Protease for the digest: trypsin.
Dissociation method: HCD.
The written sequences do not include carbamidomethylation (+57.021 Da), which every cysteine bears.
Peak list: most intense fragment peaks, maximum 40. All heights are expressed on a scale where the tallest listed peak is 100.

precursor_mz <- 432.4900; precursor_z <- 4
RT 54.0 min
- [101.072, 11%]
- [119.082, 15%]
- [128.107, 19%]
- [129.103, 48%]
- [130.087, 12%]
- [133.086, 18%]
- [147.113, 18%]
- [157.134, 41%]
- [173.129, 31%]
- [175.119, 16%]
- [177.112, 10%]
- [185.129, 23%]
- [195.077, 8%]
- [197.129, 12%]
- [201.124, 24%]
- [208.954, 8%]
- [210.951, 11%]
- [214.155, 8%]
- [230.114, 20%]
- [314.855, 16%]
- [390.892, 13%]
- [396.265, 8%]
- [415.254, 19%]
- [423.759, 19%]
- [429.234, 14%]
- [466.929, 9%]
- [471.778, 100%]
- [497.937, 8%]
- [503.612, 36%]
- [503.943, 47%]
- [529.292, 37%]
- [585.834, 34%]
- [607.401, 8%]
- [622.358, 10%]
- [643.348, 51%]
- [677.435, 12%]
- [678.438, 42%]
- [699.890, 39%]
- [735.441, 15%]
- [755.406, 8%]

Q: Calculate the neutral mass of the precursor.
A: A neutral mass of 1725.931 Da follows from (m/z − 1.00728) × 4.

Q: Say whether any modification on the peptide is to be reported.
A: No, none.

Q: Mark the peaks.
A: 175.12 is y_1+ +R, 471.78 is y_8++, 314.86 is y_8+++, 529.29 is y_9++ +D, 585.83 is y_10++ +L, 390.89 is y_10+++, 643.35 is y_11++ +D, 429.23 is y_11+++, 699.89 is y_12++ +L, 466.93 is y_12+++, 201.12 is b_2+ +VT, 755.41 is y_13-NH3++, 173.13 is a_2+, 230.11 is int. TQ, 101.07 is Imm-Q

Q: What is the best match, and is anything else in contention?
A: {"VTQLDLDGPKELSRR": "very high, 99%"}

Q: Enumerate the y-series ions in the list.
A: y1, y8, y9, y10, y11 and y12.

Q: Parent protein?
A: 28 kDa heat- and acid-stable phosphoprotein (PDAP1, Q13442), residues 96 to 110.

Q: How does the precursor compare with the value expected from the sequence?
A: A theoretical m/z of 432.4916 puts the error at -3.7 ppm.

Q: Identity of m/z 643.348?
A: The ion y_11++ gives the peak at m/z 643.348; it corresponds to the last 11 residues (DLDGPKELSRR), charge 2+.